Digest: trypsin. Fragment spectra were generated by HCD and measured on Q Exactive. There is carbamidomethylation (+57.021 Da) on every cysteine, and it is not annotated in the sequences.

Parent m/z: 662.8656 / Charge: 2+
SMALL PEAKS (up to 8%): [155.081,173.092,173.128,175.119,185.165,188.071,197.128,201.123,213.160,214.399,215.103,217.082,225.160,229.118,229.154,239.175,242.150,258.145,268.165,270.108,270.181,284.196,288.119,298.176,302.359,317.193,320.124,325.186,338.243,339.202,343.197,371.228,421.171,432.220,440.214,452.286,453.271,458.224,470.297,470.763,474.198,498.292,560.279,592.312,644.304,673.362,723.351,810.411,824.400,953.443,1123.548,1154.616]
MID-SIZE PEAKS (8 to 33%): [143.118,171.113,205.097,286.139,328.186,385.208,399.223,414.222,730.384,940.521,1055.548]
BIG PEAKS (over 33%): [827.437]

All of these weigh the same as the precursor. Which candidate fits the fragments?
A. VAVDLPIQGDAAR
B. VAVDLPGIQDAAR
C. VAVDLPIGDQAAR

Select B (VAVDLPGIQDAAR). Count of matched b and y ions: 14 for A, 16 for B and 14 for C.

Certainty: 99%
What each peak is:
| m/z | ion |
|---|---|
| 175.119 | y1 |
| 317.193 | y3 |
| 432.220 | y4 |
| 560.279 | y5 |
| 673.362 | y6 |
| 730.384 | y7 |
| 827.437 | y8 |
| 414.222 | y8++ |
| 940.521 | y9 |
| 470.763 | y9++ |
| 1055.548 | y10 |
| 1154.616 | y11 |
| 171.113 | b2 |
| 270.181 | b3 |
| 385.208 | b4 |
| 498.292 | b5 |
| 810.411 | y8-NH3 |
| 143.118 | a2 |
| 470.297 | a5 |
| 155.081 | internal PG |
| 201.123 | internal DL-CO |
| 215.103 | internal VD |
| 229.118 | internal DL |
| 242.150 | internal IQ |
| 268.165 | internal LPG |
| 286.139 | internal AVD |
| 328.186 | internal VDL |
| 399.223 | internal AVDL |